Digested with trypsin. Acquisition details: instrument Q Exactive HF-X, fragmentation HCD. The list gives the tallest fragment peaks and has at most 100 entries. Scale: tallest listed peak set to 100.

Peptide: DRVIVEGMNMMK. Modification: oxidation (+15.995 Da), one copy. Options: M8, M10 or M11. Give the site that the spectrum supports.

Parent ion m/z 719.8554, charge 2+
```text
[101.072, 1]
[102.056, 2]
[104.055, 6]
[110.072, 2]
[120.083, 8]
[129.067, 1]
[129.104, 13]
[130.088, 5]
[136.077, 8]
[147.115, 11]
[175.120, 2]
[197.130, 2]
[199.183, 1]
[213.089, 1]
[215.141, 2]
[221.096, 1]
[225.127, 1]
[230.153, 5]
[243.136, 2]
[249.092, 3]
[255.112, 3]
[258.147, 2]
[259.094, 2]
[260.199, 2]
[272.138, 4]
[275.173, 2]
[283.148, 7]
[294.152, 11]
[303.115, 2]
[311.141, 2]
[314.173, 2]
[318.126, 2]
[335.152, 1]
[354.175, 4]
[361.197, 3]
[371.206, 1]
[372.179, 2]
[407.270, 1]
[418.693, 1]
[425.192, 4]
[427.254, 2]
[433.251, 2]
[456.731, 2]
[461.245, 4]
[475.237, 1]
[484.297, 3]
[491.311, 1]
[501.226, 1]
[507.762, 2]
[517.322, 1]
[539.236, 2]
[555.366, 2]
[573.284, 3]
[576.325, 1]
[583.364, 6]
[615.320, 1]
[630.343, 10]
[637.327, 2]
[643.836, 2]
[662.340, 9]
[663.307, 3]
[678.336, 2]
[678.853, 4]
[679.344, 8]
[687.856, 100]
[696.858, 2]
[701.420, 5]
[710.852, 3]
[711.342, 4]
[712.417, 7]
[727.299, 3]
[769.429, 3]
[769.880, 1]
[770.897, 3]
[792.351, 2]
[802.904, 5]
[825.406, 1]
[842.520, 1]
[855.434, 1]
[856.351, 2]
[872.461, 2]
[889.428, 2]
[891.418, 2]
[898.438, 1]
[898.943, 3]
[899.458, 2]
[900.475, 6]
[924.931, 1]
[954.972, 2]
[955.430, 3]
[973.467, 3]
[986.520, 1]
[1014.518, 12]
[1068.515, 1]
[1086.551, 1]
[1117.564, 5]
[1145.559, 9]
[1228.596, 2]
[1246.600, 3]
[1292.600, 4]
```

The site turns out to be M11: DRVIVEGMNMM[+15.9949]K. What is seen for y2 at 294.152, b10++ at 573.284 and b10 at 1145.559 fits M11 and does not fit M10. The site that agrees with y2 at 294.152, b9 at 1014.518 and b10 at 1145.559 is M11 and not M8.

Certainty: 0.99
Peaks accounted for:
147.115  y1
294.152  y2
425.192  y3
539.236  y4
727.299  y6
856.351  y7
955.430  y8
1068.515  y9
662.340  y11++
272.138  b2
371.206  b3
484.297  b4
583.364  b5
712.417  b6
769.429  b7
900.475  b8
1014.518  b9
507.762  b9++
1145.559  b10
573.284  b10++
1292.600  b11
129.104  y1-H2O
130.088  y1-NH3
230.153  y2-CH4SO
361.197  y3-CH4SO
475.237  y4-CH4SO
663.307  y6-CH4SO
792.351  y7-CH4SO
891.418  y8-CH4SO
630.343  y11-CH4SO++
255.112  b2-NH3
1228.596  b11-CH4SO
555.366  a5
986.520  a9
1117.564  a10
687.856  precursor-CH4SO++
710.852  precursor-H2O++
711.342  precursor-NH3++
303.115  GMN internal
102.056  E immonium
104.055  M immonium